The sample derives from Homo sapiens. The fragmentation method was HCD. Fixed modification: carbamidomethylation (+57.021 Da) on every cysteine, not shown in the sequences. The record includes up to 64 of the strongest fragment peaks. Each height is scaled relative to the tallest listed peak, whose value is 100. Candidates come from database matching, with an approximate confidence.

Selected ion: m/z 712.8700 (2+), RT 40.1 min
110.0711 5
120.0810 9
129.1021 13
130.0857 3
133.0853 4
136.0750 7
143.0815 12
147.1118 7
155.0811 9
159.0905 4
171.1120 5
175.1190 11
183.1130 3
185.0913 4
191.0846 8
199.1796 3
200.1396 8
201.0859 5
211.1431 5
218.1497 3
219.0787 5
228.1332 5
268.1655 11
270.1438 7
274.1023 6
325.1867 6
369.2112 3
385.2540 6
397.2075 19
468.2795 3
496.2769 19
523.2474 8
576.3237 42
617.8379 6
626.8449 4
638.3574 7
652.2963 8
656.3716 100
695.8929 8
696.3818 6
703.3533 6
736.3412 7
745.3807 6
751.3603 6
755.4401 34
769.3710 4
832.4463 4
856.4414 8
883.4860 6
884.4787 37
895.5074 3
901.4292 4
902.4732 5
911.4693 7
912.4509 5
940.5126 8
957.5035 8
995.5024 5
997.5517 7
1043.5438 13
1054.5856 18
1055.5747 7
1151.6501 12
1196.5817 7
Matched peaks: y6 (656.3716); y11 2+ (576.3237); y8 (884.4787); y7 (755.4401); internal PGLE (397.2075); internal PGLEV (496.2769); y10 (1054.5856); y11 (1151.6501); y1 (175.1190); internal PGL (268.1655); internal PG (155.0811); b7-H2O (652.2963); b6-H2O (523.2474); y6-H2O (638.3574); y3 (385.2540); b8-H2O (751.3603); y12-H2O 2+ (617.8379); b3 (274.1023); internal PL (211.1431); internal GL (171.1120); b8 (769.3710); internal PS (185.0913); y12 2+ (626.8449); internal TPGL (369.2112)
Likeliest peptide: GDTPGLEVPSSPLR 99%
Modifications: none; Formula: C61H101N17O22; Monoisotopic mass: 1423.7307 Da; Cleavages seen: 8 of 13; Species: Homo sapiens; Neutral mass: 1423.725 Da; Order taken from the database: G1-D2, G5-L6, P9-S11, P12-L13